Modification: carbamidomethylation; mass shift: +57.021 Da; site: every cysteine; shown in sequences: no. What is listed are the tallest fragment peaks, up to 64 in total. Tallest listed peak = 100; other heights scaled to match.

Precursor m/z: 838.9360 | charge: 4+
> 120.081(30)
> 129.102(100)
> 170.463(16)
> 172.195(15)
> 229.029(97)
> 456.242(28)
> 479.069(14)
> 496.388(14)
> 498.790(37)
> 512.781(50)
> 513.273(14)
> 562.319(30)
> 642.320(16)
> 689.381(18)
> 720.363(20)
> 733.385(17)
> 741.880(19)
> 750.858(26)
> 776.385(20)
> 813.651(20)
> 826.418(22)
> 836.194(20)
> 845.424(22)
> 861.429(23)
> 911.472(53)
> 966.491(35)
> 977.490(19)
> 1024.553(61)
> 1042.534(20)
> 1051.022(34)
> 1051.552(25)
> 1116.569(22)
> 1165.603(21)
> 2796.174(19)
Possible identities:
1. KVIHDNFGIVEGLM[+15.9949]TTVHAITATQKTVDGPSG (60%)
Marked peaks:
ion	m/z
y15(2+)	741.880
y21(2+)	1051.022
y30(3+)	1042.534
b8	911.472
b8(2+)	456.242
b9	1024.553
b9(2+)	512.781
b10(2+)	562.319
b6-18	689.381
immonium F	120.081

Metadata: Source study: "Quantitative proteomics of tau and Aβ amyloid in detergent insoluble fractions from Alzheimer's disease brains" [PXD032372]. Origin (species): Homo sapiens. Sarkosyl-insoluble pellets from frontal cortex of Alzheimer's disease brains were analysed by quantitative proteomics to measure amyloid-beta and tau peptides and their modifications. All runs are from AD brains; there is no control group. The peptides come from proteins digested with Lys-N. Instrument used: Orbitrap Eclipse. Fragmentation used: HCD.